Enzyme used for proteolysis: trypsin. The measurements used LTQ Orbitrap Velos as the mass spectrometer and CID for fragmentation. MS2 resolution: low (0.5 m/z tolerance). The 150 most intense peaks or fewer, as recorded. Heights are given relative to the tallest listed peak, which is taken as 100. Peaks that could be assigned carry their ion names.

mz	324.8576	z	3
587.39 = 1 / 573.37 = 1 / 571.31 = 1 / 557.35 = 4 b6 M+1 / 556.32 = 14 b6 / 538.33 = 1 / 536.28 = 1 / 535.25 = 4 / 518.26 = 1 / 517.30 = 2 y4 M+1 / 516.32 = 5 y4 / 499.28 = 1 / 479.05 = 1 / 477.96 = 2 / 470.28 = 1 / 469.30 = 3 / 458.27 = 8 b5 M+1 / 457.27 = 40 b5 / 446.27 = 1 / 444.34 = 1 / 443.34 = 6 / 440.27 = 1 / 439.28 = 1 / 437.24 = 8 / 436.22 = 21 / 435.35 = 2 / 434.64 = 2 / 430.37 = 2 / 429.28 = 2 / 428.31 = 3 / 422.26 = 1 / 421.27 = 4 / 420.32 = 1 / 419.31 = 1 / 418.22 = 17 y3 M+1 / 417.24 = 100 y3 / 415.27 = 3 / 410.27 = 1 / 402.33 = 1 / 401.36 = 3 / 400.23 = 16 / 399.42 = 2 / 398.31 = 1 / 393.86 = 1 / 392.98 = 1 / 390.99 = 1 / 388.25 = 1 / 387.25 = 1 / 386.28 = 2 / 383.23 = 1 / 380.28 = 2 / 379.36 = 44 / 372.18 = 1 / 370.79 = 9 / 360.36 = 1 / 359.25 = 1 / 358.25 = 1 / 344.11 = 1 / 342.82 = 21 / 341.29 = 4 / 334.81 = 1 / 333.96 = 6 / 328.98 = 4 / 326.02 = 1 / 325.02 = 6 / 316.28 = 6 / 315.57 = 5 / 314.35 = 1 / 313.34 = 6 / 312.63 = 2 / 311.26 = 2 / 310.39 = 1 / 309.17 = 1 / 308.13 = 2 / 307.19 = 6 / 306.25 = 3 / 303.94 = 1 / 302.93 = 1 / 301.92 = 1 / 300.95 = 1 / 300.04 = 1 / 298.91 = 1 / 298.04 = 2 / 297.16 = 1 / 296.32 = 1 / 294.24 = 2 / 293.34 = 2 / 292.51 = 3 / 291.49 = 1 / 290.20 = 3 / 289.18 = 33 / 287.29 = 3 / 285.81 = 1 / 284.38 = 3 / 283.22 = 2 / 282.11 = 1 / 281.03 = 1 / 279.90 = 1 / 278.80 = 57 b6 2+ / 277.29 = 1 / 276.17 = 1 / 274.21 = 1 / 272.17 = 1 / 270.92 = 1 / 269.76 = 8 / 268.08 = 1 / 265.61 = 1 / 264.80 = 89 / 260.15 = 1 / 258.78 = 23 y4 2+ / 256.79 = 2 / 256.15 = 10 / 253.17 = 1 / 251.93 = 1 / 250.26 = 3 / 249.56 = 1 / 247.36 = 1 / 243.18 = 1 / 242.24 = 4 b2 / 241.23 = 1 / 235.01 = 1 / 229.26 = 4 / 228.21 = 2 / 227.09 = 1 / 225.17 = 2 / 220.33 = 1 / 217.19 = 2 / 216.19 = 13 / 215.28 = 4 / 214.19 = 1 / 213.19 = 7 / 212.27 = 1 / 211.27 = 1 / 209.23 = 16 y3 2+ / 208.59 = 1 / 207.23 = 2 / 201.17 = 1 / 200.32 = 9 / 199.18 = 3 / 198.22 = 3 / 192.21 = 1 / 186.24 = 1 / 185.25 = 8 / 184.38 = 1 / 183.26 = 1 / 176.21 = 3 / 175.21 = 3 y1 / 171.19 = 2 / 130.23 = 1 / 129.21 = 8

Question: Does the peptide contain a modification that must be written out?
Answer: No, none to report.

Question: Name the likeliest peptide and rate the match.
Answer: LKSAGVNQR (high, 85%)

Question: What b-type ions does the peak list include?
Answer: b2, b5 and b6.